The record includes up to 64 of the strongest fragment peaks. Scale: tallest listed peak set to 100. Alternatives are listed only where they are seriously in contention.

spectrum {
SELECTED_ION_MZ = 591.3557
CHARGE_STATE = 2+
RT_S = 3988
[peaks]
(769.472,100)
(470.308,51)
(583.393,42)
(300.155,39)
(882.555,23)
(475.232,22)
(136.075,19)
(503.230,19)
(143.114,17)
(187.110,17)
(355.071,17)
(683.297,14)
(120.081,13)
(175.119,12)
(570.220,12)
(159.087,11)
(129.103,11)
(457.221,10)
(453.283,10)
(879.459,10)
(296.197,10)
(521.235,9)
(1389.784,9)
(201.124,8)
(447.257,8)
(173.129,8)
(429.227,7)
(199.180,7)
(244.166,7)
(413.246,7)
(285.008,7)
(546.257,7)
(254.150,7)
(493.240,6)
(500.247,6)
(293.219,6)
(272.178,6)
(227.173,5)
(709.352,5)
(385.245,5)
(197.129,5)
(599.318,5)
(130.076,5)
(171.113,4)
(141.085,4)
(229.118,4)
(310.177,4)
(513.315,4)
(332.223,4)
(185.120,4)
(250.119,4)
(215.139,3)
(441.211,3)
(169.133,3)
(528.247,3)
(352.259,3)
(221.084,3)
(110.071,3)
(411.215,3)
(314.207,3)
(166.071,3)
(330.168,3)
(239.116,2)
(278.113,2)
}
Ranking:
1. ADLLWIPVVR | 0.99
Calculated mass: 1180.6968 Da
Intensity explained: 46%
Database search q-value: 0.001
Observed mass: 1180.697 Da
Order taken from the database: A1-L3, P7-V9
Matched peaks: 169.133 -> int(PV-CO), 175.119 -> y1, 197.129 -> int(PV), 201.124 -> int(DL-CO), 229.118 -> int(DL), 296.197 -> int(PVV), 300.155 -> b3, 385.245 -> y6++, 453.283 -> y4-NH3, 470.308 -> y4, 583.393 -> y5, 599.318 -> b5, 769.472 -> y6, 882.555 -> y7

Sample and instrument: Peptides were produced with trypsin as the protease.